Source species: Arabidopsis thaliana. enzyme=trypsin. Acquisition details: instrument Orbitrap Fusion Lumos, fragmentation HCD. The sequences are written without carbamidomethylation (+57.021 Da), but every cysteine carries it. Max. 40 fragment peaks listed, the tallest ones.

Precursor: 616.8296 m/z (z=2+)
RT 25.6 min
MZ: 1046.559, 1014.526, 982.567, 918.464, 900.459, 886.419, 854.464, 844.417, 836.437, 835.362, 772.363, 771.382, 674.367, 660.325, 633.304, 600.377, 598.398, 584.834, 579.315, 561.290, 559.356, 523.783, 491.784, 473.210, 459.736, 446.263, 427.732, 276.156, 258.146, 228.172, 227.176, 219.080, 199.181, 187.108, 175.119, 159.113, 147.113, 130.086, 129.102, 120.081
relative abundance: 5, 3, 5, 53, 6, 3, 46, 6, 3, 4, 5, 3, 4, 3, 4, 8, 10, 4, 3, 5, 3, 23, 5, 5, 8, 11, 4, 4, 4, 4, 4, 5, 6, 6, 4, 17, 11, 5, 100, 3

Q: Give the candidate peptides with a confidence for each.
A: SVKPM[+15.9949]LDGLEK
Estimated confidence: near certain, 99%

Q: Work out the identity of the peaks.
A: y1-H2O at 129.102, y8 at 918.464, y8-CH4SO at 854.464, y9^2 at 523.783, a2 at 159.113, y1 at 147.113, y4 at 446.263, y8^2 at 459.736, y8-H2O at 900.459, b2 at 187.108, b8 at 844.417, int. PM[+15.9949]LD at 473.210, y1-NH3 at 130.086, y9-CH4SO^2 at 491.784, y9 at 1046.559, y5 at 561.290, precursor-CH4SO^2 at 584.834, y2-H2O at 258.146, y2 at 276.156, y6 at 674.367, int. VK at 228.172